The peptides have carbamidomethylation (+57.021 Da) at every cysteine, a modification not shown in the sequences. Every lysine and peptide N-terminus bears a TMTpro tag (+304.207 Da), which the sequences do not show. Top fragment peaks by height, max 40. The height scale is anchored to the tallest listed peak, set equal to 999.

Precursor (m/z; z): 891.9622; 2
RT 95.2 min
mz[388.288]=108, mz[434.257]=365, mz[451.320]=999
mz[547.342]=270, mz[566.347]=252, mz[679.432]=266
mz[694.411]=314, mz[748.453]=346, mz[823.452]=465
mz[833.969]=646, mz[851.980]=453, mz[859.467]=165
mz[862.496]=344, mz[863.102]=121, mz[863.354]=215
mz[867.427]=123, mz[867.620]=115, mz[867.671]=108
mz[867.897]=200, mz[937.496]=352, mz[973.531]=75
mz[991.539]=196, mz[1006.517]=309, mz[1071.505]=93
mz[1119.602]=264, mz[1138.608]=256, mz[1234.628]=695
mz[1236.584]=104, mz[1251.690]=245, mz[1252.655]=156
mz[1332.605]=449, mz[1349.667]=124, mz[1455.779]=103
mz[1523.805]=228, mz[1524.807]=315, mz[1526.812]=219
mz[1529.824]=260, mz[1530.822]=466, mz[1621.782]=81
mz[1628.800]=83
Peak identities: 434.257 [b1]; 451.320 [y1]; 547.342 [b2]; 566.347 [y2]; 679.432 [y3]; 694.411 [b3]; 748.453 [y4-H3PO4]; 823.452 [b4]; 862.496 [y5-H3PO4]; 937.496 [b5]; 991.539 [y6-H3PO4]; 1006.517 [b6-H3PO4]; 1071.505 [y6-H2O]; 1119.602 [b7-H3PO4]; 1138.608 [y7-H3PO4]; 1234.628 [b8-H3PO4]; 1236.584 [y7]; 1251.690 [y8-H3PO4]; 1332.605 [b8]; 1349.667 [y8]
Best match: ELFENS[+79.9663]IDK (0.99)
Molecular formula: C64[13C]14H126N13[15N]4O27P
Error: +0.0 ppm
Order taken from the database: none

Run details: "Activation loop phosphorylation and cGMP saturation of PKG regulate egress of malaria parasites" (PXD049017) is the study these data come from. Source organism: Plasmodium falciparum 3D7. Sample details: strain: 3D7; material: schizonts; treatment: compound 2 for 2 h then washout for 15 min; extract: phosphopeptides (SMOAC TiO2 and Fe-NTA), high pH reversed-phase fraction; tmt mix: PKG-GFP control, pkg T695A and pkg T695E lines (rapamycin treated), 3 biological x 2 technical replicates; fraction: 4. The proteins were cleaved with trypsin. How were the spectra acquired? On Orbitrap Eclipse, using CID.